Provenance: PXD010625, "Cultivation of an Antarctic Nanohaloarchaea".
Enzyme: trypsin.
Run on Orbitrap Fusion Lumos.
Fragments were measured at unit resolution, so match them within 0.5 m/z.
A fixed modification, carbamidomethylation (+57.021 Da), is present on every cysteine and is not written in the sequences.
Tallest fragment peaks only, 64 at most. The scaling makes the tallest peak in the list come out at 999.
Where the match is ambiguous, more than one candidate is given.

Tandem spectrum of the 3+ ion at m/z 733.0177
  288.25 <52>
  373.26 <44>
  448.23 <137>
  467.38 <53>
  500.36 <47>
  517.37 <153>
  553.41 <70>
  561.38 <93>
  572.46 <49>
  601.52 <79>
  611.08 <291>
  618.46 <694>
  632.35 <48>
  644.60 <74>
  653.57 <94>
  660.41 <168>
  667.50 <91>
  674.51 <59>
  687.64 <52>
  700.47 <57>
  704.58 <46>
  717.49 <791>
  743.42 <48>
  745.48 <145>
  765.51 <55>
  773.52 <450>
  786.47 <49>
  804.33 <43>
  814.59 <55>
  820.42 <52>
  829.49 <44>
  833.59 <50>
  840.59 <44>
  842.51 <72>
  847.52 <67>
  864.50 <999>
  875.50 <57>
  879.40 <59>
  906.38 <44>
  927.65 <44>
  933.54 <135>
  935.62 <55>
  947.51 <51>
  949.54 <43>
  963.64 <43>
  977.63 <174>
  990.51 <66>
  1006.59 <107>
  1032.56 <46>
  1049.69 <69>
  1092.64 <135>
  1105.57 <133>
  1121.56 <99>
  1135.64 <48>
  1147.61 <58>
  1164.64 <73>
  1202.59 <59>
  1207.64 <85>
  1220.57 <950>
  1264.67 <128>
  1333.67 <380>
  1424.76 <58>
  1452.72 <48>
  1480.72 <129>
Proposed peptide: VGDRTMICGDDLFVTNVER
Confidence: 99%
Competing matches: nothing close
Formula: C91H149N27O32S2; Calculated mass: 2196.0303 Da; Explained intensity: 75%; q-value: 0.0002; Measured neutral mass: 2196.031 Da; Order not fixed by the main ion series: G2-D3, R4-M6, N16-V17, E18-R19
Peaks accounted for:
  288.25 <52> <?>
  373.26 <44> <?>
  448.23 <137> <?>
  467.38 <53> <b8^2>
  500.36 <47> <y4-17>
  517.37 <153> <y4>
  553.41 <70> <b10^2>
  561.38 <93> <?>
  572.46 <49> <?>
  601.52 <79> <?>
  611.08 <291> <b11^2>
  618.46 <694> <y5>
  632.35 <48> <?>
  644.60 <74> <?>
  653.57 <94> <?>
  660.41 <168> <b6>
  667.50 <91> <b12^2>
  674.51 <59> <?>
  687.64 <52> <?>
  700.47 <57> <?>
  704.58 <46> <?>
  717.49 <791> <y6>
  743.42 <48> <?>
  745.48 <145> <a7>
  765.51 <55> <?>
  773.52 <450> <b7>
  786.47 <49> <?>
  804.33 <43> <?>
  814.59 <55> <?>
  820.42 <52> <?>
  829.49 <44> <?>
  833.59 <50> <?>
  840.59 <44> <?>
  842.51 <72> <?>
  847.52 <67> <y7-17>
  864.50 <999> <y7>
  875.50 <57> <?>
  879.40 <59> <?>
  906.38 <44> <?>
  927.65 <44> <?>
  933.54 <135> <b8>
  935.62 <55> <?>
  947.51 <51> <b17^2>
  949.54 <43> <?>
  963.64 <43> <y16^2>
  977.63 <174> <y8>
  990.51 <66> <b9>
  1006.59 <107> <?>
  1032.56 <46> <?>
  1049.69 <69> <y18^2>
  1092.64 <135> <y9>
  1105.57 <133> <b10>
  1121.56 <99> <?>
  1135.64 <48> <?>
  1147.61 <58> <?>
  1164.64 <73> <?>
  1202.59 <59> <b11-18>
  1207.64 <85> <y10>
  1220.57 <950> <b11>
  1264.67 <128> <y11>
  1333.67 <380> <b12>
  1424.76 <58> <y12>
  1452.72 <48> <?>
  1480.72 <129> <b13>